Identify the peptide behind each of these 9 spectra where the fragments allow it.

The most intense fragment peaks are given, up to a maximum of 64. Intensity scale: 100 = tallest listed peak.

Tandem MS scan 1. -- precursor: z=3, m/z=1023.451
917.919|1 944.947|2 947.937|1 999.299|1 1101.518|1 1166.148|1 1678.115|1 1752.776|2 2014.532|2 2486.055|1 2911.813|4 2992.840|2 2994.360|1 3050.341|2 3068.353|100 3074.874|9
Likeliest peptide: PQTWADC[Carbamidomethyl]VTWAC[Carbamidomethyl]HHWHTQYSNNIR [0.40]
Ions assigned: y13 at 1752.776; parent at 3068.353

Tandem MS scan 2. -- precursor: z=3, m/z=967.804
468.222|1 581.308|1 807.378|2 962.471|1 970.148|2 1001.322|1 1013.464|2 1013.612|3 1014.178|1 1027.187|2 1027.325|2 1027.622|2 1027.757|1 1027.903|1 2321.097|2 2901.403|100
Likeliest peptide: GSSVHIEPYTELYHYSTSVITSSSTR [0.60]
Ions assigned: y20 at 2321.097; b5 at 468.222; b6 at 581.308; b14++ at 807.378; parent at 2901.403

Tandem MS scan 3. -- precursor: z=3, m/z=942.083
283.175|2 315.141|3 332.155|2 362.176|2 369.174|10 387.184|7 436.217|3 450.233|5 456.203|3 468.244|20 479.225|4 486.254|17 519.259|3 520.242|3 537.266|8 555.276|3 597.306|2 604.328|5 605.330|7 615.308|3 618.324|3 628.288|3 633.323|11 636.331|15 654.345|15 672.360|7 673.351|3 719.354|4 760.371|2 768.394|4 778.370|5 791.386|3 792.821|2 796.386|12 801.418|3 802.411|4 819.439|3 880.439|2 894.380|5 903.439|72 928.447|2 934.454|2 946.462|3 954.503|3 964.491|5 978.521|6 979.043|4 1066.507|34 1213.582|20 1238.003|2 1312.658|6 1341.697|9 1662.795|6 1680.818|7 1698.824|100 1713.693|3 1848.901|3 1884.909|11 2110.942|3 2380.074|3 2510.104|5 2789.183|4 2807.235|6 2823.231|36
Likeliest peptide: no confident match

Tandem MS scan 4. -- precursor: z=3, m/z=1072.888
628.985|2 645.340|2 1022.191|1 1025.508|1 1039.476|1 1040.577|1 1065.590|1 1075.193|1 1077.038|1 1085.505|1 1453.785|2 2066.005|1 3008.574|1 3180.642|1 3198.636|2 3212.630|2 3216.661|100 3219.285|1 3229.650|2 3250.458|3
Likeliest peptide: AHLESLVASRPS[Phospho]PQPLAETPIPSLPEFPR [0.30]; AHLESLVASRPSPQPLAETPIPS[Phospho]LPEFPR [0.05]; AHLESLVASRPSPQPLAET[Phospho]PIPSLPEFPR [0.05]
The site of the modification is ambiguous.
Ions assigned, assuming the first: y5 at 645.340; y13 at 1453.785; y19++ at 1077.038; y27 at 3008.574; parent at 3216.661

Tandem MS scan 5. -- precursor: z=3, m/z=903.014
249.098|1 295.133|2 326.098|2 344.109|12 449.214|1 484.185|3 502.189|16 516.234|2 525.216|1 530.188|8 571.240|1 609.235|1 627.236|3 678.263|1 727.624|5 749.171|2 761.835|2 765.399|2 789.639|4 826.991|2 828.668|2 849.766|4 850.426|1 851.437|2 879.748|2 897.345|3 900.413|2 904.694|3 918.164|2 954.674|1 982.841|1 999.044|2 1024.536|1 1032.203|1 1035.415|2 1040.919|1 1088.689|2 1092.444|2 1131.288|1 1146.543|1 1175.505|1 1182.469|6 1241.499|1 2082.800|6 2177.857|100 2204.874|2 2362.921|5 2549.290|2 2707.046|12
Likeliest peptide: [Delta:H(2)C(2)]-DSDWPFC[Carbamidomethyl]SDEDWNYKC[Carbamidomethyl]PSGC[Carbamidomethyl]R [0.35]
Ions assigned: y9++ at 571.240; y16++ at 1040.919; y17 at 2177.857; y18++ at 1182.469; y19+++ at 826.991; b3 at 344.109; b4 at 530.188; b5 at 627.236; b3-H2O at 326.098; b5-H2O at 609.235; parent-NH3+++ at 897.345; parent at 2707.046

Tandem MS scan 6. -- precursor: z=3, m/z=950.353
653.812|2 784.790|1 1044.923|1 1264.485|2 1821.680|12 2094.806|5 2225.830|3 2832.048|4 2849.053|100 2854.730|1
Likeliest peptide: C[Cysteinyl]VSTNMC[Carbamidomethyl]IPASFHC[Carbamidomethyl]DEESDC[Carbamidomethyl]PDR [0.40]
Ions assigned: y15 at 1821.680; y17 at 2094.806; y18 at 2225.830; y21++ at 1264.485; parent at 2849.053

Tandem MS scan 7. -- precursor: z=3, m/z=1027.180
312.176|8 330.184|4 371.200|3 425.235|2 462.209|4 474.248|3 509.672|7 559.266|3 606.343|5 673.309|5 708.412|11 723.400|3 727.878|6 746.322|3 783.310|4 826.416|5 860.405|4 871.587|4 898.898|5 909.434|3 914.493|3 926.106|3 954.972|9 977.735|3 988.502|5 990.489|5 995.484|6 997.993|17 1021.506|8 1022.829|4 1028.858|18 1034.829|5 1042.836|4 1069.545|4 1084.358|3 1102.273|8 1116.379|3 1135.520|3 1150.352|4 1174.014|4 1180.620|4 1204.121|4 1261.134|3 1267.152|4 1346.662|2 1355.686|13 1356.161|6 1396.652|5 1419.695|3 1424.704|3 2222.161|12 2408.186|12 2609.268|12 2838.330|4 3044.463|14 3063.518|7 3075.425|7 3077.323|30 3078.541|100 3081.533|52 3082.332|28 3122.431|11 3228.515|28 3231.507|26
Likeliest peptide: LQETSNWLLSQQQAD[Dehydrated]GSFQDLSPVIHR [0.30]
Ions assigned: y2 at 312.176; y6 at 708.412; y12 at 1355.686; y15++ at 826.416; y18++ at 997.993; y21++ at 1204.121; y22++ at 1261.134; y25 at 2838.330; y25++ at 1419.695; b3 at 371.200; b5 at 559.266; b6 at 673.309; y24-NH3++ at 1346.662; parent-NH3+++ at 1021.506

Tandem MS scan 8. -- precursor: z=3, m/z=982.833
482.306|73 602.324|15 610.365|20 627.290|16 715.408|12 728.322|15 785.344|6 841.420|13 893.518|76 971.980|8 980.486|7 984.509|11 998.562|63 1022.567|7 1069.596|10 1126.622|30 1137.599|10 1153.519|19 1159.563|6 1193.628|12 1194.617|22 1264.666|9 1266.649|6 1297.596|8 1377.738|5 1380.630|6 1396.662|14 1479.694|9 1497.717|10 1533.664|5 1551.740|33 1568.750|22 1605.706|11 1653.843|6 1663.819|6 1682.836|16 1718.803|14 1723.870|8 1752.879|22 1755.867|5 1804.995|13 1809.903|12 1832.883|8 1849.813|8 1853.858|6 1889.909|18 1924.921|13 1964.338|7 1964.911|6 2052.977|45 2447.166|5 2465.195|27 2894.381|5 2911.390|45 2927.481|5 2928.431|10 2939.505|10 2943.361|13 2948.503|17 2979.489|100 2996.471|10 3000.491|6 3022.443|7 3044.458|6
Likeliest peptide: FGGEHVPNSPFQVTALAGDQ[Deamidated]PSVQPPLR [0.50]; FGGEHVPNSPFQVTALAGDQPSVQPPLR as its M+1 isotope [0.40]
Either deamidation, or the instrument picked a heavier isotope.
Species: Homo sapiens
Ions assigned, assuming the first: y4 at 482.306; y5 at 610.365; y8 at 893.518; y9 at 1022.567; y10 at 1137.599; y11 at 1194.617; b6 at 627.290; b12 at 1297.596; b13 at 1396.662; b14 at 1497.717; b15 at 1568.750; b16++ at 841.420; b17 at 1752.879; b18 at 1809.903; b19 at 1924.921; b24 at 2465.195; b14-H2O at 1479.694; b15-NH3 at 1551.740; b16-H2O at 1663.819; b24-H2O at 2447.166

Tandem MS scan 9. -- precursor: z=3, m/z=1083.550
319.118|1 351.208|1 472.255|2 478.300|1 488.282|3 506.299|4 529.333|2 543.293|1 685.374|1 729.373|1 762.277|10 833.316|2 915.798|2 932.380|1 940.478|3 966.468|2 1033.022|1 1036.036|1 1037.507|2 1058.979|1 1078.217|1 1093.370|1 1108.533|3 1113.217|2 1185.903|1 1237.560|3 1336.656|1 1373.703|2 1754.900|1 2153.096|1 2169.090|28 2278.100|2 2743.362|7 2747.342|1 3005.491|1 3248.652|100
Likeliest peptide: KYTLPPGVDPTQVSSSLSPEGTLTVEAPMPK with a sodium ion in place of a proton (+21.982 Da); the site is not settled [0.40]
Ions assigned: y4 at 472.255; y5 at 543.293; y22 at 2278.100; y27 at 2743.362; b4 at 506.299; b29 at 3005.491; b4-H2O at 488.282; a4 at 478.300; parent at 3248.652

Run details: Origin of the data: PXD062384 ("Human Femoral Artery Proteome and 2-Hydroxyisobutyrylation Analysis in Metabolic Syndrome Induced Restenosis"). Sample organism: Homo sapiens. Digestion was done with trypsin. Data were collected on timsTOF Pro. Fragments with a clear isotope pattern were recalculated as singly charged ions.